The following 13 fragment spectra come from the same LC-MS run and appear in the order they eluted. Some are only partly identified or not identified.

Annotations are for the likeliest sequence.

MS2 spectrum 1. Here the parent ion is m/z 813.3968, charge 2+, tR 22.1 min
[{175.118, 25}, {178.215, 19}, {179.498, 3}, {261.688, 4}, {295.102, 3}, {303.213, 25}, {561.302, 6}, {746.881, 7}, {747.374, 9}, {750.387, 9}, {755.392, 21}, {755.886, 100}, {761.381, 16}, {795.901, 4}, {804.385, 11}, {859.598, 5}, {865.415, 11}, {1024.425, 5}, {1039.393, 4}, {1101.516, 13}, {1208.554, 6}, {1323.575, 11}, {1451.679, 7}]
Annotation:
m/z 175.118: y(1)
m/z 303.213: y(2)
m/z 1208.554: b(11)
m/z 1323.575: b(12)
m/z 1451.679: b(13)
m/z 804.385: p-H2O 2+
Peptide candidates:
#1 M[Oxidation]TAWTM[Oxidation]GARGLDKR (prob. 0.60)

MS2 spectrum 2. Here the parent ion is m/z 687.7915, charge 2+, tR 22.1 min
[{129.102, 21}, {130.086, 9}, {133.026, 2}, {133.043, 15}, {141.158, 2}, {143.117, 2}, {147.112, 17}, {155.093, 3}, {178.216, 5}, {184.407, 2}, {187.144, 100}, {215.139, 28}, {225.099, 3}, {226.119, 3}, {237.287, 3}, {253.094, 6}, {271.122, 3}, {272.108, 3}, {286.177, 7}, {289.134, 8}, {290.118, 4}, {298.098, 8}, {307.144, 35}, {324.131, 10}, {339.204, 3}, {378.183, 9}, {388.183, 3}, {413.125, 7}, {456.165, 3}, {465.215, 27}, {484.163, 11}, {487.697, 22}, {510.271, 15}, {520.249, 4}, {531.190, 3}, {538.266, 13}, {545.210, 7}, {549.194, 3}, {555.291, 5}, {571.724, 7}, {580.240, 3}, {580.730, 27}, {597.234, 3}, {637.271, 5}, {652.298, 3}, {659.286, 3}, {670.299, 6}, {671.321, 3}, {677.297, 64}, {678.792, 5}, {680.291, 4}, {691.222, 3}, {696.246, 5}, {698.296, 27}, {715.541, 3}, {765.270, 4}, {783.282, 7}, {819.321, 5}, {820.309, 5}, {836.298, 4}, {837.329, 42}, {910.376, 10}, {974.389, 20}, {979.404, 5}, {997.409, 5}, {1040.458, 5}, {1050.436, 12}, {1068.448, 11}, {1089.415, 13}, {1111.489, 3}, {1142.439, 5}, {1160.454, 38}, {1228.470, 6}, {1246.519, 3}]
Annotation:
m/z 147.112: y(1)
m/z 307.144: y(2)
m/z 378.183: y(3)
m/z 465.215: y(4)
m/z 580.240: y(5)
m/z 677.297: y(6)
m/z 837.329: y(7)
m/z 974.389: y(8)
m/z 487.697: y(8) 2+
m/z 1089.415: y(9)
m/z 545.210: y(9) 2+
m/z 1160.454: y(10)
m/z 580.730: y(10) 2+
m/z 637.271: y(11) 2+
m/z 215.139: b(2)
m/z 286.177: b(3)
m/z 538.266: b(5)
m/z 698.296: b(6)
m/z 910.376: b(8)
m/z 997.409: b(9)
m/z 1068.448: b(10)
m/z 1228.470: b(11)
m/z 129.102: y(1)-H2O
m/z 130.086: y(1)-NH3
m/z 289.134: y(2)-H2O
m/z 290.118: y(2)-NH3
m/z 659.286: y(6)-H2O
m/z 819.321: y(7)-H2O
m/z 820.309: y(7)-NH3
m/z 1142.439: y(10)-H2O
m/z 571.724: y(10)-H2O 2+
m/z 520.249: b(5)-H2O
m/z 680.291: b(6)-H2O
m/z 979.404: b(9)-H2O
m/z 1050.436: b(10)-H2O
m/z 187.144: a(2)
m/z 510.271: a(5)
m/z 670.299: a(6)
m/z 1040.458: a(10)
m/z 678.792: p-H2O 2+
m/z 225.099: DH-CO internal
m/z 253.094: DH internal
m/z 298.098: HC[Carbamidomethyl] internal
m/z 324.131: ADH internal
m/z 413.125: DHC[Carbamidomethyl] internal
m/z 484.163: ADHC[Carbamidomethyl] internal
m/z 531.190: PDSAC[Carbamidomethyl] internal
m/z 133.043: imm. C(cam)
Peptide candidates:
#1 TIADHC[Carbamidomethyl]PDSAC[Carbamidomethyl]K (prob. 0.99)

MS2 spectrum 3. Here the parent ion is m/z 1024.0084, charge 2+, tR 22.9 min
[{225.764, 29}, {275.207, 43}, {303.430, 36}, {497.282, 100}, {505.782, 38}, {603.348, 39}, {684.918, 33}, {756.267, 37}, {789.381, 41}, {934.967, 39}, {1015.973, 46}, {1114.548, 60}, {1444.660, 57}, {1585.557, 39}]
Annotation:
m/z 275.207: y(2)
m/z 603.348: y(5)
m/z 497.282: b(4)
m/z 789.381: b(6)
m/z 1114.548: b(9)
m/z 1444.660: b(12)
Peptide candidates:
#1 RKPDYEPVENTDEAQKK (prob. 0.90)

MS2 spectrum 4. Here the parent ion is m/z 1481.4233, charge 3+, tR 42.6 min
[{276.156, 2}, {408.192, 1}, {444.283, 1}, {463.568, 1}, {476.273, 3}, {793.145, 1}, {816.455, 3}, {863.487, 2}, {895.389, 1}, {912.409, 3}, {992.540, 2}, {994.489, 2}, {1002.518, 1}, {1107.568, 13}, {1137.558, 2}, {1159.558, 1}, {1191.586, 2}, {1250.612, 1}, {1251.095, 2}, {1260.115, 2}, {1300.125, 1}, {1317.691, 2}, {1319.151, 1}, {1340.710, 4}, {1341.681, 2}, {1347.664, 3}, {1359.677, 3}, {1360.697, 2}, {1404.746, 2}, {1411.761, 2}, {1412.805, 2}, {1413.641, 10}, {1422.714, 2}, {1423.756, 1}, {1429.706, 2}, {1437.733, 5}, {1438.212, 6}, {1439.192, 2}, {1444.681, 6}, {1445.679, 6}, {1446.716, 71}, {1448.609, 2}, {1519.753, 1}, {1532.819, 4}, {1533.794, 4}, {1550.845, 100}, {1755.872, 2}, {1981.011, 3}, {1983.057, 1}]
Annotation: -
Peptide candidates: unknown

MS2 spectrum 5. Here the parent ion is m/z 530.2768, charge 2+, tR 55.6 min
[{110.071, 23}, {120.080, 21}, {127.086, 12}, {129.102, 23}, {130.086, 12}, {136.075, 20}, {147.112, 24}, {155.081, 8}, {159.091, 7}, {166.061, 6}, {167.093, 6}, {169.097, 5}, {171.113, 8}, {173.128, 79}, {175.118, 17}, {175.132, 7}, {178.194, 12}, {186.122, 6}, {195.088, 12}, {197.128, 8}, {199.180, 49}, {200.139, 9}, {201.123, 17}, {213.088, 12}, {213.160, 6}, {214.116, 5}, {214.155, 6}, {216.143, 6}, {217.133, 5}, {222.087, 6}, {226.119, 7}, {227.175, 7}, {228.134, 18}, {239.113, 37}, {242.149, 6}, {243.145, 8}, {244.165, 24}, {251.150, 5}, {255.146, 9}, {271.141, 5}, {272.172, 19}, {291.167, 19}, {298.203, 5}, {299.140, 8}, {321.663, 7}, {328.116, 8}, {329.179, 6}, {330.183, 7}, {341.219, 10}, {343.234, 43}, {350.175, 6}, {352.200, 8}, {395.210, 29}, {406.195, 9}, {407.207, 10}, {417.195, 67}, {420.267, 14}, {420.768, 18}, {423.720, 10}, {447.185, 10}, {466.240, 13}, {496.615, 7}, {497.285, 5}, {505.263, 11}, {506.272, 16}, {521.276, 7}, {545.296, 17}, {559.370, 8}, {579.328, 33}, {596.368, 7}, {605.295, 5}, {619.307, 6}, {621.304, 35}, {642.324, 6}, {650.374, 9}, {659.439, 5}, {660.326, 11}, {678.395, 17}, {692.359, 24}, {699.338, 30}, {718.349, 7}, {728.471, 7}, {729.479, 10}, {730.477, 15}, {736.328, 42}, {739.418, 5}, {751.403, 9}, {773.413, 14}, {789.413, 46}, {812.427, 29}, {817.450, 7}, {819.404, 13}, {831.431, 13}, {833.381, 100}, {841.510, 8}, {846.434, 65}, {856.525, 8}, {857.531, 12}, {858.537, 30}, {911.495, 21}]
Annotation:
m/z 147.112: y(1)
m/z 343.234: y(3)
m/z 545.296: y(5)
m/z 692.359: y(6)
m/z 789.413: y(7)
m/z 395.210: y(7) 2+
m/z 846.434: y(8)
m/z 423.720: y(8) 2+
m/z 214.116: b(3)
m/z 271.141: b(4)
m/z 129.102: y(1)-H2O
m/z 130.086: y(1)-NH3
m/z 186.122: a(3)
m/z 243.145: a(4)
m/z 521.276: p-H2O 2+
m/z 120.080: imm. F
Peptide candidates:
#1 GGVGPFSDPVK (prob. 0.90)

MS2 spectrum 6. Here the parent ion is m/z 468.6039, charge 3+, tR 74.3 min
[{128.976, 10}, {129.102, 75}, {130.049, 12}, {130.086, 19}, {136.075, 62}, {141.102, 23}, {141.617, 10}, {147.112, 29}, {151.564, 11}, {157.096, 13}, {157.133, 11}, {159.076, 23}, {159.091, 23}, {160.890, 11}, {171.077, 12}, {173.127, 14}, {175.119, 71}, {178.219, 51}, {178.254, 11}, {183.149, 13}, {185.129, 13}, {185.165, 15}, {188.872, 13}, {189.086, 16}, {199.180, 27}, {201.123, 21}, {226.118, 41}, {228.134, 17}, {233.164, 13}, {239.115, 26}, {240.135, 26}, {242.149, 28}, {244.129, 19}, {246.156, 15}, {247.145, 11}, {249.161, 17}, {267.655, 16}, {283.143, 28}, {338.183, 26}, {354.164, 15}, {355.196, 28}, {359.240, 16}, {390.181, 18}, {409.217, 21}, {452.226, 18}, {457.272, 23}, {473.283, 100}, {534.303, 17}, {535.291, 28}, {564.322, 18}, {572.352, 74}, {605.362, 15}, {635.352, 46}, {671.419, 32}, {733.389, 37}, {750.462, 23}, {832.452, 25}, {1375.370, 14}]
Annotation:
m/z 175.119: y(1)
m/z 246.156: y(2)
m/z 359.240: y(3)
m/z 473.283: y(4)
m/z 572.352: y(5)
m/z 671.419: y(6)
m/z 457.272: b(4)
m/z 733.389: b(6)
m/z 832.452: b(7)
m/z 226.118: b(2)-NH3
Peptide candidates:
#1 NKLTFEVVNLAR (prob. 0.99)

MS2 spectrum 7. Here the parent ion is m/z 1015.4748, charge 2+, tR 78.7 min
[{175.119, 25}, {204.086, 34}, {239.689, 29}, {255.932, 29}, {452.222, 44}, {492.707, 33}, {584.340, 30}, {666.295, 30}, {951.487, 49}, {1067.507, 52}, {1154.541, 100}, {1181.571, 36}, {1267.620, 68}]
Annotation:
m/z 175.119: y(1)
m/z 1067.507: y(9)
m/z 1154.541: y(10)
m/z 1267.620: y(11)
Peptide candidates:
#1 GEEATFQISGLQTNTDYR (prob. 0.60)

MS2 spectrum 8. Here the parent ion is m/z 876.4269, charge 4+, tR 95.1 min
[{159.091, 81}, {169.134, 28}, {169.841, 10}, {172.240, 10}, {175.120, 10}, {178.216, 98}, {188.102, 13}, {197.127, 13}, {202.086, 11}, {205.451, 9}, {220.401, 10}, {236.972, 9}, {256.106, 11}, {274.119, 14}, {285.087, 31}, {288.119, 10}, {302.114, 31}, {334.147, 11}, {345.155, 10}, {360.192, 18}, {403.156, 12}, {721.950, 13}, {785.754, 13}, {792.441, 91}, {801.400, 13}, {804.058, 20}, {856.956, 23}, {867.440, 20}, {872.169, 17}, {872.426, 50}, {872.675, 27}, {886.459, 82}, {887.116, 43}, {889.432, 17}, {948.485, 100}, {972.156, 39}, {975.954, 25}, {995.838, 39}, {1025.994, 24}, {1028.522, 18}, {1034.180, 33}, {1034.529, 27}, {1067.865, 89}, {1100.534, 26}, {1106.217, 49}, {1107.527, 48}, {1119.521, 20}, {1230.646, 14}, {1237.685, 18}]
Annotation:
m/z 175.120: y(1)
m/z 792.441: y(14) 2+
m/z 856.956: y(15) 2+
m/z 867.440: y(22) 3+
m/z 886.459: y(23) 3+
m/z 948.485: y(24) 3+
m/z 972.156: y(25) 3+
m/z 995.838: y(26) 3+
m/z 1034.180: y(27) 3+
m/z 1067.865: y(28) 3+
m/z 1106.217: y(29) 3+
m/z 302.114: b(2)
m/z 403.156: b(3)
m/z 274.119: a(2)
m/z 872.169: p-NH3 4+
m/z 288.119: TDA internal
m/z 159.091: imm. W
m/z 872.426: p-NH3 4+ isotope
m/z 872.675: p-NH3 4+ 2nd isotope
Peptide candidates:
#1 WDTDAAWGMDRVEEKEPEVTISSIRPISER (prob. 0.90)

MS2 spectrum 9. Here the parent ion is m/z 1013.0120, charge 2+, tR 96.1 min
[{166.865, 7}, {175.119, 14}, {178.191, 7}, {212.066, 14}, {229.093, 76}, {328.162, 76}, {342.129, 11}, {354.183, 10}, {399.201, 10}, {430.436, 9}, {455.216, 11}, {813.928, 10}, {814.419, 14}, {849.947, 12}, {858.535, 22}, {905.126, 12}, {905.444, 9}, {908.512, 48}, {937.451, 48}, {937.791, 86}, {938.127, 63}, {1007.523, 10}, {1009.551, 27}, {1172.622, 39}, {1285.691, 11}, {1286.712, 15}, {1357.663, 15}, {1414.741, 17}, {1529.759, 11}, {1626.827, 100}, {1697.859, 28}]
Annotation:
m/z 175.119: y(1)
m/z 908.512: y(7)
m/z 1009.551: y(8)
m/z 1172.622: y(9)
m/z 1285.691: y(10)
m/z 1414.741: y(11)
m/z 1529.759: y(12)
m/z 1626.827: y(13)
m/z 813.928: y(13) 2+
m/z 1697.859: y(14)
m/z 229.093: b(2)
m/z 328.162: b(3)
m/z 399.201: b(4)
m/z 212.066: b(2)-NH3
m/z 342.129: PDE internal
m/z 455.216: PDEL internal
Peptide candidates:
#1 NNVAPDELYTPHSWLLR (prob. 0.99)

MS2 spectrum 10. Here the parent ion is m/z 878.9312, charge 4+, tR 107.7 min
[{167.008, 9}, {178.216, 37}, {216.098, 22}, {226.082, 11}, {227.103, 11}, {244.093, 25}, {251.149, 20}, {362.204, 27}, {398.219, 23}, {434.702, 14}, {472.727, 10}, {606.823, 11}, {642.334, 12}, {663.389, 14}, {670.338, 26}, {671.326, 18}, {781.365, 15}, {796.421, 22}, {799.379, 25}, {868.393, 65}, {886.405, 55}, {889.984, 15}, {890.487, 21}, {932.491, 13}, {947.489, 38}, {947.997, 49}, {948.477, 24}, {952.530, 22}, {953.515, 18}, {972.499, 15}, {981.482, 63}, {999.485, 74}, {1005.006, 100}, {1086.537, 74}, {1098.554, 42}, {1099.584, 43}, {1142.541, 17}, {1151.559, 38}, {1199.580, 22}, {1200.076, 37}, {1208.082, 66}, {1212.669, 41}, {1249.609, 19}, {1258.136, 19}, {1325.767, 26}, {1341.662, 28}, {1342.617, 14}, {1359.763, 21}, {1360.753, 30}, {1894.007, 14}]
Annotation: -
Peptide candidates: none found

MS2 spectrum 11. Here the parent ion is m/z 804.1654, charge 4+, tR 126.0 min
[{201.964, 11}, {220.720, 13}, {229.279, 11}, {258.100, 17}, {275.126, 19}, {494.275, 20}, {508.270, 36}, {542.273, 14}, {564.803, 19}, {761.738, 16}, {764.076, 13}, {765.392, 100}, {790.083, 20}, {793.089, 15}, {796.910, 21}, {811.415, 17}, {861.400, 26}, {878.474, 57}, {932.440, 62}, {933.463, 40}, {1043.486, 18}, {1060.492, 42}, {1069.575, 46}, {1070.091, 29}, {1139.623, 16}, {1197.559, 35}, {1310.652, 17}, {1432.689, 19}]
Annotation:
m/z 861.400: y(7)
m/z 932.440: y(8)
m/z 1060.492: y(9)
m/z 1197.559: y(10)
m/z 1310.652: y(11)
m/z 811.415: y(14) 2+
m/z 765.392: b(7)
m/z 878.474: b(8)
m/z 508.270: b(9) 2+
m/z 564.803: b(10) 2+
m/z 796.910: b(14) 2+
m/z 542.273: y(4)-H2O
m/z 1043.486: y(9)-NH3
Peptide candidates:
#1 GRPEPLDLHLGM[Oxidation]FLPTLLHQATAEQQER (prob. 0.90)

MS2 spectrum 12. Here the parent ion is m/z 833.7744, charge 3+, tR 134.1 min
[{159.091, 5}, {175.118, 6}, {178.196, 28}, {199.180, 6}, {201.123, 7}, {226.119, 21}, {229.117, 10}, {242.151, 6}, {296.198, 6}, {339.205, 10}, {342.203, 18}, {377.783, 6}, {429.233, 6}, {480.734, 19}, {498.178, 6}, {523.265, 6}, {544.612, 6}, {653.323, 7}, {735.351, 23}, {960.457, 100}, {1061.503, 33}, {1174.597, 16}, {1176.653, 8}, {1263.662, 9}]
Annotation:
m/z 175.118: y(1)
m/z 735.351: y(6)
m/z 960.457: y(8)
m/z 480.734: y(8) 2+
m/z 1061.503: y(9)
m/z 1174.597: y(10)
m/z 229.117: b(2)
m/z 342.203: b(3)
m/z 201.123: a(2)
m/z 226.119: PQ internal
m/z 242.151: QL internal
m/z 339.205: PQL internal
m/z 429.233: DIIS internal
Peptide candidates:
#1 LDIISPQLSSASLLTPQSAEC[Carbamidomethyl]LR (prob. 0.90)

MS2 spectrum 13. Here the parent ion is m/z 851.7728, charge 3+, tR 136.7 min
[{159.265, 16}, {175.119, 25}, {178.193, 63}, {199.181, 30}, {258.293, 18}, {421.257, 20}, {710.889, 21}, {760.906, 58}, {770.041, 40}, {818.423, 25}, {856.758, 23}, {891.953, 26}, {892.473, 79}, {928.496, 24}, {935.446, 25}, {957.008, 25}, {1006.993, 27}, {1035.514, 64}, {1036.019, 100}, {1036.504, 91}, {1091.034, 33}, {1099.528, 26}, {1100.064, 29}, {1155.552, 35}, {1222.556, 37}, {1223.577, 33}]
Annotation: -
Peptide candidates: unidentified

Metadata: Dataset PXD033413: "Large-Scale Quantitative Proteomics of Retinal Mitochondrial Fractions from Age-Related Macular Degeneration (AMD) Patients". Derived from Homo sapiens. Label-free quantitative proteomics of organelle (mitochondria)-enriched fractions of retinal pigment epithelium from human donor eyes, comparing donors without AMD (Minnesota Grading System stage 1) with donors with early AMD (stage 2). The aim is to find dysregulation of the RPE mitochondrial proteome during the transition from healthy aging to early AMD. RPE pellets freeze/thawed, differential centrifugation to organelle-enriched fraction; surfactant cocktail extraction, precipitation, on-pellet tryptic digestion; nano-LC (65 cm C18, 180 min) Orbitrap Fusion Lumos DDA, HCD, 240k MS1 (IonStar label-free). Conditions of this sample: material: retinal pigment epithelium, organelle-enriched fraction; clinical group: no AMD (Minnesota Grading System stage 1). The digesting enzyme was trypsin. Which instrument? Orbitrap Fusion Lumos.